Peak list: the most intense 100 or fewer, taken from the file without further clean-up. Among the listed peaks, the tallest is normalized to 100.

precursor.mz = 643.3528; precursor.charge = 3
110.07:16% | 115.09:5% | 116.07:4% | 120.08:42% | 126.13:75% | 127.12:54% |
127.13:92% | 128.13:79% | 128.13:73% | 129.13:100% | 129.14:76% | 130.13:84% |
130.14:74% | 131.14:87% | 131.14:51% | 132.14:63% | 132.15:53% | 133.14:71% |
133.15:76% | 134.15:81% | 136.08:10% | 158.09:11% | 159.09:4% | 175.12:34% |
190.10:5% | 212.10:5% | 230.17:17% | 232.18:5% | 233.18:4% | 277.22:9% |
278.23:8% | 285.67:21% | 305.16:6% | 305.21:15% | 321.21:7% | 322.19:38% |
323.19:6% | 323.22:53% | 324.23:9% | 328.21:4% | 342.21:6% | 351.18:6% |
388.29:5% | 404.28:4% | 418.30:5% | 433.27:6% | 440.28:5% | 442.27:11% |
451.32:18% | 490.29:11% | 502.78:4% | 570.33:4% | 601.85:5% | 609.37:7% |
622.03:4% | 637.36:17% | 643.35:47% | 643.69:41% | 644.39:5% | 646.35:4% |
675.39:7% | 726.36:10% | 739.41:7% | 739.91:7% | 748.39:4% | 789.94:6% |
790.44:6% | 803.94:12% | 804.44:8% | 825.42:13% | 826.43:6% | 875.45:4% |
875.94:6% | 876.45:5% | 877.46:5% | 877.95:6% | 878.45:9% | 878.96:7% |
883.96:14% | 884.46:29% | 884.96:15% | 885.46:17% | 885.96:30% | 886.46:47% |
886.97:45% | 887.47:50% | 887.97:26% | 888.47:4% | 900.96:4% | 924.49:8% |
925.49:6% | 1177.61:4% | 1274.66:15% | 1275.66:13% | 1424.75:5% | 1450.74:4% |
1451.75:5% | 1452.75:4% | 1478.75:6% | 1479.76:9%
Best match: (+304.21)-QGFPNRVVFQEFR
Probability: 0.99
Alternatives: n/a
Modified residues: a TMTpro tag on the N-terminus | Source protein: Myosin-9 (MYH9, P35579) | Organism: Homo sapiens | Precursor neutral mass: 1927.037 Da
Fragment matches:
tag reporter 129.13
tag reporter 127.13
tag reporter 131.14
tag reporter 130.13
tag reporter 134.15
tag reporter 128.13
tag reporter 129.14
tag reporter 133.15
tag reporter 126.13
tag reporter 130.14
tag reporter 128.13
tag reporter 133.14
tag reporter 132.14
tag reporter 127.12
tag reporter 132.15
tag reporter 131.14
prec+++ 643.35
imm(F) 120.08
prec+++ isotope 643.69
y2 322.19
y1 175.12
b3 637.36
whole tag 305.21
y10-NH3 1274.66
y6 825.42
y10-NH3 isotope 1275.66
b11++ 803.94
y1-NH3 158.09
b2 490.29
y5 726.36
y12-NH3 isotope 1479.76
y7 924.49
b11++ isotope 804.44
b9++ 675.39
b10++ isotope 739.91
a3 609.37
b10++ 739.41
y2 isotope 323.19
y6 isotope 826.43
y2-NH3 305.16
b1 433.27
y12-NH3 1478.75
y7 isotope 925.49
b8++ 601.85
y9-NH3 1177.61
b6++ 502.78
y10++ 646.35
y12++ 748.39

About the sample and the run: Sample source (organism): Homo sapiens. enzyme=trypsin. The peptide ions were fragmented by HCD; the mass spectrometer was Orbitrap Exploris 480.